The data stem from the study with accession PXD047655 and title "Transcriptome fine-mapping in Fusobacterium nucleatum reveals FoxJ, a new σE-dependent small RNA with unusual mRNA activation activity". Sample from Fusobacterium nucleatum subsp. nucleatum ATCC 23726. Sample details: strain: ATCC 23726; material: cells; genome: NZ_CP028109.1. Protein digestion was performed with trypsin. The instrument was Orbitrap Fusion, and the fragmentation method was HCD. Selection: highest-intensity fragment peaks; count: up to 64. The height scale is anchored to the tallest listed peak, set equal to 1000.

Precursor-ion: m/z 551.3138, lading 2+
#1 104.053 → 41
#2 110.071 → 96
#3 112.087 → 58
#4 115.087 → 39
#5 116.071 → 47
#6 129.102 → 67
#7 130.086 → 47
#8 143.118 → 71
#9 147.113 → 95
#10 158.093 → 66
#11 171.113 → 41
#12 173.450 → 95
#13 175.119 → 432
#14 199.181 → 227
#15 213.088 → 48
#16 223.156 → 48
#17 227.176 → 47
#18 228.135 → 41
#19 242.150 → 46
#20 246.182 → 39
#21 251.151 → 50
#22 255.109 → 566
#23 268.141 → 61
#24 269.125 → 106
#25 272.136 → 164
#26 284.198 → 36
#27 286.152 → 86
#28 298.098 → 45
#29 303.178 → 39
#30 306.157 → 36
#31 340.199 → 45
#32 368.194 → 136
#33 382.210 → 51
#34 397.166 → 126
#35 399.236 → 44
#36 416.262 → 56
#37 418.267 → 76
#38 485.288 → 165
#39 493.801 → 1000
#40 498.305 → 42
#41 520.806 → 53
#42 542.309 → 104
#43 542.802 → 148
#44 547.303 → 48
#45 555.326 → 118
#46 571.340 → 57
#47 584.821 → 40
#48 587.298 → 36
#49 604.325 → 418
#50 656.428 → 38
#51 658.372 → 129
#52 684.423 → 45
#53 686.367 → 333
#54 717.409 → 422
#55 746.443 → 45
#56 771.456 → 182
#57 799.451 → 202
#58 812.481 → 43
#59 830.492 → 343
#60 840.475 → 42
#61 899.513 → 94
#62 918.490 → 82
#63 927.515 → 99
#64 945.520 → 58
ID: DRILGMLQR
P(correct): 99%
Modifications: none
Chemical formula: C46H84N16O13S
Calculated mass: 1100.6124 Da
Mass error: +0.5 ppm
Share of listed intensity explained: 77%
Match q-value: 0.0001
Source protein: Protein translocase subunit SecA (secA, Q8RI93)
Position in protein: 684-692
Organism: Fusobacterium nucleatum
Fragment annotation: immonium M at 104.053; immonium R-NH3 at 112.087; internal-LG-CO at 143.118; y1-NH3 at 158.093; internal-LG at 171.113; y1 at 175.119; internal-IL-CO at 199.181; internal-IL at 227.176; internal-LQ at 242.150; b2-NH3 at 255.109; b2 at 272.136; internal-ILG at 284.198; y2-NH3 at 286.152; y2 at 303.178; b3-NH3 at 368.194; y3-NH3 at 399.236; y3 at 416.262; y8-NH3++ at 485.288; y8++ at 493.801; b4 at 498.305; parent-H2O++ at 542.309; parent-NH3++ at 542.802; y4 at 547.303; b5 at 555.326; y5-NH3 at 587.298; y5 at 604.325; a6 at 658.372; b6 at 686.367; y6 at 717.409; a7 at 771.456; b7 at 799.451; y7 at 830.492; a8 at 899.513; b8 at 927.515